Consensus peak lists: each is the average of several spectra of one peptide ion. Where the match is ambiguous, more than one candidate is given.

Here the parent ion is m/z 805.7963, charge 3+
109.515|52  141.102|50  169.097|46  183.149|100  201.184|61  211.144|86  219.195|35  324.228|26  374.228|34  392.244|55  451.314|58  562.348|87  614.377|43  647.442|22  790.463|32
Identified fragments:
* 324.228 = int(PLL)
* 392.244 = b1
* 451.314 = y1
* 562.348 = b3
* 614.377 = y2
* 790.463 = b5
Possible identities:
1. [+304.2054]-SIGIN[+0.9840]SFGASAPAPLLYK[+304.2054] [90%]
Formula: C98[13C]14H179N25[15N]2O31; Theoretical neutral mass: 2414.3671 Da; Intensity explained: 38%; Bonds covered: 5 of 17; Organism: Arabidopsis thaliana

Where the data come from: Sampled organism(s): Arabidopsis thaliana. Acquired with HCD fragmentation.